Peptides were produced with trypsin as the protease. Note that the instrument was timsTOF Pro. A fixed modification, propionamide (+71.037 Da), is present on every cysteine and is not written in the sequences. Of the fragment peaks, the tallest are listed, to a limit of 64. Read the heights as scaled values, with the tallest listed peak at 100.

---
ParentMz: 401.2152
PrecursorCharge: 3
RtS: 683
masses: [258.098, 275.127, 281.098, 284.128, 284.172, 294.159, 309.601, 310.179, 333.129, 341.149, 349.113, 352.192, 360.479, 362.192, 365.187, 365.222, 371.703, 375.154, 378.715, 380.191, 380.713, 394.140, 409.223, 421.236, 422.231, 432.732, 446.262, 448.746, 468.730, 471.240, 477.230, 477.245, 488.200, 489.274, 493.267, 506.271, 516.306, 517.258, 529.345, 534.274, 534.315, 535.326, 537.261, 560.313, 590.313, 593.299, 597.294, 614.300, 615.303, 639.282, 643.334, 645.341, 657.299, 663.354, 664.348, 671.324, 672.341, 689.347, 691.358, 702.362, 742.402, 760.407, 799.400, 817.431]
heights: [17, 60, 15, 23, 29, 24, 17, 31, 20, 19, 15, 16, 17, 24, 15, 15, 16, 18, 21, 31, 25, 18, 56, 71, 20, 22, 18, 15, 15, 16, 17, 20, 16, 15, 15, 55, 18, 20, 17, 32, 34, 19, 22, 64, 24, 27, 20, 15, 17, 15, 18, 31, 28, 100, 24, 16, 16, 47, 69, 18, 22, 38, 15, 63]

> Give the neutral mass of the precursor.
That works out to 1200.624 Da: (m/z − 1.00728) × 3.

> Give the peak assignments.
284.172: y2; 421.236: y3; 534.315: y4; 663.354: y5; 760.407: y6; 380.713: y6^2+; 817.431: y7; 409.223: y7^2+; 516.306: y4-18; 645.341: y5-18; 742.402: y6-18; 371.703: y6-18^2+; 380.191: internal-ELH; 477.245: internal-PELH; 614.300: internal-PELHH

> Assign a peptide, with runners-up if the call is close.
{"EGVVGPELHHK": 0.99}

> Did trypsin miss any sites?
No missed cleavages.